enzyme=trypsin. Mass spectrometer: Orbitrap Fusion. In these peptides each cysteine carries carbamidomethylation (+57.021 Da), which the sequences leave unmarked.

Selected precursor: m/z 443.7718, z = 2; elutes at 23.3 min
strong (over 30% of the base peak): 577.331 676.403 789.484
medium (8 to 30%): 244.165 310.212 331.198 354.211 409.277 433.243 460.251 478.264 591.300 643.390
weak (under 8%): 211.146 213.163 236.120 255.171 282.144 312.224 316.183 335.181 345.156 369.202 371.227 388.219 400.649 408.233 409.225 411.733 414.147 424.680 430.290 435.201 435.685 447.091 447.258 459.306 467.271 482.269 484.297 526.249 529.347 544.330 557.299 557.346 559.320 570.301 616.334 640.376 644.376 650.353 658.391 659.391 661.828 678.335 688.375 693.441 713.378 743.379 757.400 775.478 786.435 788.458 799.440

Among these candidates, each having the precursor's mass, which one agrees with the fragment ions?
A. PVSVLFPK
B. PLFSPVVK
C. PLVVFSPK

Choice C, PLVVFSPK. The b and y ion matches total 3 for A, 3 for B and 10 for C.

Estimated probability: 99%
Peak identities:
244.165 y2
331.198 y3
478.264 y4
577.331 y5
676.403 y6
789.484 y7
211.146 b2
310.212 b3
409.277 b4
643.390 b6
460.251 y4-H2O
559.320 y5-H2O
658.391 y6-H2O
433.243 internal-VVFS